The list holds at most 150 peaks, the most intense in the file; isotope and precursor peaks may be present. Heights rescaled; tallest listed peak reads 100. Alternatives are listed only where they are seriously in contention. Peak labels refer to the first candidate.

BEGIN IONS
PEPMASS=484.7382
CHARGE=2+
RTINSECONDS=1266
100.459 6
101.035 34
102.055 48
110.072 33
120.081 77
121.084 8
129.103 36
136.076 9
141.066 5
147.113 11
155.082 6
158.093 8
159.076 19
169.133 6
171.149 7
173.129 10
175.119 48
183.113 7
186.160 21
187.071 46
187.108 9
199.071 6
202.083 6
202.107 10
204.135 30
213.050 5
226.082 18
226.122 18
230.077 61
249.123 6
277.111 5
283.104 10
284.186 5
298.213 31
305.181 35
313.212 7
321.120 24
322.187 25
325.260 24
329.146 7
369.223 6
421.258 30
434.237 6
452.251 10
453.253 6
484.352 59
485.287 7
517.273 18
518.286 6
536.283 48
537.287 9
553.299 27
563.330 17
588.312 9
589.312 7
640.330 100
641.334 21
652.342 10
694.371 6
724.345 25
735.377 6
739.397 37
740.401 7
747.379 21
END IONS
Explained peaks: y1 147.113, y2 204.135, y3 305.181, y4 452.251, y5 553.299, y6 640.330, y7 739.397, b1 101.035, b2 230.077, b3 329.146, y1-18 129.103, y2-17 187.108, y4-18 434.237, a2 202.083, imm(E) 102.055, imm(F) 120.081, imm(F) isotope 121.084, y4 isotope 453.253, y6 isotope 641.334, y7 isotope 740.401
Putative IDs:
1. (+43.01)-GEVSTFTGK (confidence 0.85)
Calculated monoisotopic mass: 967.4611 Da | Source protein: Malectin (Mlec, Q6ZQI3) | Residues: 181-189 | Species: Mus musculus | Neutral mass: 967.462 Da | Stretches of unproven order: none

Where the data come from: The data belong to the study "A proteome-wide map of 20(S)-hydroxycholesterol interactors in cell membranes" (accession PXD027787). Organism: Mus musculus. Conditions of this sample: strain: NIH3T3; material: cell lysate; extract: biotinylated 20(S)-hydroxycholesterol probe pulldown. Digestion: trypsin. Ions fragmented via HCD.